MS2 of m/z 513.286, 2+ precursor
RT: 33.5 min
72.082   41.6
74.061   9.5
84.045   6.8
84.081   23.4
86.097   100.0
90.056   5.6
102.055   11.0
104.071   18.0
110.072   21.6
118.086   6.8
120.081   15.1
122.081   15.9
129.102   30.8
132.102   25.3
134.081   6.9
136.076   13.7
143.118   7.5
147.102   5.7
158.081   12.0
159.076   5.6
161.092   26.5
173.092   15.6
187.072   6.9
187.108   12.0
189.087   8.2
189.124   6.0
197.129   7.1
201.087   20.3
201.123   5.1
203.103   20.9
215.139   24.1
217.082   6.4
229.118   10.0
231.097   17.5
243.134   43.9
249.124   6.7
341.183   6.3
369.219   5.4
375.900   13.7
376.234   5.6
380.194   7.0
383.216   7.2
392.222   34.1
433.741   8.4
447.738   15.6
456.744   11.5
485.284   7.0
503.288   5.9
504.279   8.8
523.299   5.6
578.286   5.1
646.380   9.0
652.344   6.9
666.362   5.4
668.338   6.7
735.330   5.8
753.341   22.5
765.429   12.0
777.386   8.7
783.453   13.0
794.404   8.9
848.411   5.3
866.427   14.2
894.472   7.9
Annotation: imm(L/I) = 86.097, b2 = 243.134, imm(V) = 72.082, y7(2+) = 392.222, y1 = 132.102, a2 = 215.139, imm(K-17) = 84.081, imm(H) = 110.072, b8(2+) = 447.738, b7 = 765.429, y8(2+) = 456.744, imm(E) = 102.055, int VE = 229.118, y6 = 646.380, prec-18(2+) = 504.279, b8 = 894.472, b7(2+) = 383.216, b3 = 380.194, imm(E-18) = 84.045, b6 = 666.362, int VE-28 = 201.123, b5-17 = 578.286
Sequences that fit:
* IEHSKAVEI - 0.95
* IEHKKEEL - 0.05
The evidence is split between these peptides.
Modifications: none
Formula: C45H76N12O15
Monoisotopic mass: 1024.5553 Da
Backbone bonds with an ion: 6 of 8
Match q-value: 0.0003
Protein match: PDZ domain-containing protein 11 (PDZD11, Q5EBL8)
Residues: 105-113
Species: Homo sapiens
Precursor neutral mass: 1024.557 Da

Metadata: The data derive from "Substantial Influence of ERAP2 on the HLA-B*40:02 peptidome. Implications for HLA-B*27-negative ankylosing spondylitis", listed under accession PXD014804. The sample was obtained from Homo sapiens. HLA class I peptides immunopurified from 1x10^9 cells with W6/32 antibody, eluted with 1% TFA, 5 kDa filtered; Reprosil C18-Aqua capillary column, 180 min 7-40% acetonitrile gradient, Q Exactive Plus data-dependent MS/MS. The sample: strain: HMy2.C1R transfected with HLA-B*40:02; material: B lymphoblastoid cells; extract: HLA class I-bound peptides (W6/32 immunoaffinity, acid elution). The peptides were measured without protease digestion. The data were collected using HCD fragmentation.